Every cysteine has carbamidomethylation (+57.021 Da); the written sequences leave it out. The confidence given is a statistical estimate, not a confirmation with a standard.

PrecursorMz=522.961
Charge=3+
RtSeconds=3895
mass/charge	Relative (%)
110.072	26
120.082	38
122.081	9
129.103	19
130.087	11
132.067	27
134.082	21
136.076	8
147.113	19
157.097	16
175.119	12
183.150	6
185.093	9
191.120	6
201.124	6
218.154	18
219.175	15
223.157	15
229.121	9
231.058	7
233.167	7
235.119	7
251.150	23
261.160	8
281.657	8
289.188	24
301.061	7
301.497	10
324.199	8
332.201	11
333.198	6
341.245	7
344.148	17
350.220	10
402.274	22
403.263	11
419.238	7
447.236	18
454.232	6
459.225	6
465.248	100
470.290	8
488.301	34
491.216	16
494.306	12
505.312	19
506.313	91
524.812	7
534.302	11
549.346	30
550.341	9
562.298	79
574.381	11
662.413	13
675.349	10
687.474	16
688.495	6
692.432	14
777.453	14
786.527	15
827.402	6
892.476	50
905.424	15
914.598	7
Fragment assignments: imm(H) at 110.072; imm(F) at 120.082; y1-H2O at 129.103; y1-NH3 at 130.087; y1 at 147.113; y2-NH3 at 201.124; y2 at 218.154; a2 at 223.157; LF-CO internal at 233.167; b2 at 251.150; LF internal at 261.160; b5++ at 281.657; y3 at 289.188; IDD internal at 344.148; b3 at 350.220; y4 at 402.274; b4-H2O at 447.236; b4 at 465.248; DDLF internal at 491.216; a5 at 534.302; y5 at 549.346; b5 at 562.298; y6 at 662.413; b12++ at 675.349; y7 at 777.453; y8 at 892.476; b8 at 905.424
Candidates, best first: {"HLVDPIDDLFLAAK": 0.99}
Monoisotopic mass: 1565.8453 Da
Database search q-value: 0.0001
Protein match: D-glutamate cyclase, mitochondrial (DGLUCY, Q7Z3D6)
Order not fixed by the main ion series: H1-L2

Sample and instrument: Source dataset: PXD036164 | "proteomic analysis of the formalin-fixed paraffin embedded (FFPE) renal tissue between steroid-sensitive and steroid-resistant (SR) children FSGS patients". The sample originates from Homo sapiens. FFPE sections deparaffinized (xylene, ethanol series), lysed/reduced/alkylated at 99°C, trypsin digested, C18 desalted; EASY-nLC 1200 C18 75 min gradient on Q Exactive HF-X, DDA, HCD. Conditions of this sample: material: kidney biopsy, formalin-fixed paraffin-embedded; clinical group: focal segmental glomerulosclerosis (children). The digesting enzyme was trypsin. Frag. method: HCD.